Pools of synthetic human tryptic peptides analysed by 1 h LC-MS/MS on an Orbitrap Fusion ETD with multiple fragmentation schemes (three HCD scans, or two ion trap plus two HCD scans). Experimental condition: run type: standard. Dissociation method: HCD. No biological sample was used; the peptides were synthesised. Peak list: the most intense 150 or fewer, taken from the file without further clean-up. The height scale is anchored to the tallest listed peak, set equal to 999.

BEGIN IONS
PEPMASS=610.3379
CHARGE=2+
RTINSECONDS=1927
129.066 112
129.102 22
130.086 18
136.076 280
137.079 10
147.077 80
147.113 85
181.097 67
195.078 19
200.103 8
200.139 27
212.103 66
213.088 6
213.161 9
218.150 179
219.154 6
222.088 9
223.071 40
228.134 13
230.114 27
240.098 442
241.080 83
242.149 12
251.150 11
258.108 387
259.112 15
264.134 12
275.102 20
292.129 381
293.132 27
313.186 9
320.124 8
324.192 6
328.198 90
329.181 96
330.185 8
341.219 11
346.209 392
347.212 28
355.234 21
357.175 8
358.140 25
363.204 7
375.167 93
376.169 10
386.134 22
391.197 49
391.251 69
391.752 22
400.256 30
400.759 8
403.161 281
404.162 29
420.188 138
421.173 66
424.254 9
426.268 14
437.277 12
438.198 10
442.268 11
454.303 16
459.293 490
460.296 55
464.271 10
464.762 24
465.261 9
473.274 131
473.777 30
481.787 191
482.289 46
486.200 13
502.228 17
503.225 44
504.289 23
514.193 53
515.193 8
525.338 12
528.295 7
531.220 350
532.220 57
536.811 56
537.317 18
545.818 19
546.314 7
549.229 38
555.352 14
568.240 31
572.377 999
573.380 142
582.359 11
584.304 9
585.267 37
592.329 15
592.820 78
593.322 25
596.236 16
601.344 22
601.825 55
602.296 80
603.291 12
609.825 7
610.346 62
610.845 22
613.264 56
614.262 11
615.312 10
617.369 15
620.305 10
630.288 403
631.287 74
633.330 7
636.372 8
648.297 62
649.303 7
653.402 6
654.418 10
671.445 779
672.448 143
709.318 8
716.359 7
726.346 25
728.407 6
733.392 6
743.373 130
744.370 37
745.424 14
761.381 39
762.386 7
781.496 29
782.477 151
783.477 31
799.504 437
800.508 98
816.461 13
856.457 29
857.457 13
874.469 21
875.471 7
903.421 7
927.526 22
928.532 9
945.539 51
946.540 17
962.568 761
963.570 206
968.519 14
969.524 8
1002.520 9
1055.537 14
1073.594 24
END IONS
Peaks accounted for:
mz,ion
147.113,y1
218.150,y2
346.209,y3
459.293,y4
572.377,y5
671.445,y6
799.504,y7
400.256,y7++
962.568,y8
481.787,y8++
545.818,y9++
258.108,b2
421.173,b3
549.229,b4
648.297,b5
761.381,b6
874.469,b7
1002.520,b8
129.102,y1-H2O
130.086,y1-NH3
200.139,y2-H2O
328.198,y3-H2O
329.181,y3-NH3
442.268,y4-NH3
555.352,y5-NH3
654.418,y6-NH3
782.477,y7-NH3
945.539,y8-NH3
473.274,y8-NH3++
1073.594,y9-NH3
240.098,b2-H2O
241.080,b2-NH3
403.161,b3-H2O
531.220,b4-H2O
630.288,b5-H2O
743.373,b6-H2O
856.457,b7-H2O
230.114,a2
620.305,a5
733.392,a6
601.825,precursor-NH3++
200.103,QA internal
213.161,VL internal
228.134,QV internal
242.149,IQ internal
264.134,QY-CO internal
292.129,QY internal
313.186,IQA internal
341.219,QVL internal
355.234,LIQ internal
391.197,YQV internal
420.188,QYQ internal
426.268,LIQA internal
454.303,QVLI internal
136.076,imm. Y
137.079,imm. Y isotope
219.154,y2 isotope
259.112,b2 isotope
293.132,QY internal isotope
330.185,y3-NH3 isotope
347.212,y3 isotope
400.759,y7++ isotope
404.162,b3-H2O isotope
460.296,y4 isotope
473.777,y8-NH3++ isotope
482.289,y8++ isotope
532.220,b4-H2O isotope
573.380,y5 isotope
631.287,b5-H2O isotope
649.303,b5 isotope
672.448,y6 isotope
744.370,b6-H2O isotope
762.386,b6 isotope
783.477,y7-NH3 isotope
800.508,y7 isotope
857.457,b7-H2O isotope
875.471,b7 isotope
946.540,y8-NH3 isotope
963.570,y8 isotope
Matches: {"EQYQVLIQAK": 0.99}
Calculated monoisotopic mass: 1218.6608 Da; Mass error: +0.3 ppm; Backbone bonds with an ion: 9 of 9; Precursor neutral mass: 1218.661 Da; Stretches of unproven order: none